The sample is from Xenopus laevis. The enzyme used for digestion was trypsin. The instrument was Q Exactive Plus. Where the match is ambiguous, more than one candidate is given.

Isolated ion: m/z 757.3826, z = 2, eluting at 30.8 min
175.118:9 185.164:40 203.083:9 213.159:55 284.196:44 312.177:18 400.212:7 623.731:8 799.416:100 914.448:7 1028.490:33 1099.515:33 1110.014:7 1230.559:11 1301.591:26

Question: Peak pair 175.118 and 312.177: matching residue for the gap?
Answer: Between the peaks lies a gap of 137.059, matching histidine (H), for which the residue mass is 137.059.

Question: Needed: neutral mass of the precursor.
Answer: Applying (m/z − 1.00728) × 2 yields 1512.751 Da.

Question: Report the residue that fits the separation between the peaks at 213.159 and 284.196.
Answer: Observed difference: 71.037. Matching residue: alanine (A). Residue mass: 71.037.

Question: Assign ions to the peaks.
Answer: 175.118 [y1 +R], 312.177 [y2 +H], 799.416 [y6], 400.212 [y6++], 914.448 [y7 +D], 1028.490 [y8 +N], 1099.515 [y9 +A], 1230.559 [y10 +M], 1301.591 [y11 +A], 213.159 [b2 +VL], 284.196 [b3 +A], 185.164 [a2], 203.083 [internal AM]

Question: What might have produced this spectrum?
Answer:
* VLAMANDPNYLHR, confident, 99%

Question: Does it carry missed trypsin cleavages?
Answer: It has none.

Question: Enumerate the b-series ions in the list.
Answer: b2 and b3.

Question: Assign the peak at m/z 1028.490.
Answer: That's y8 at m/z 1028.490, in other words the last 8 residues (NDPNYLHR), charge 1+.

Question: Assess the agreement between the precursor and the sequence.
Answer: The m/z calculates to 757.3826, so the error is -0.1 ppm.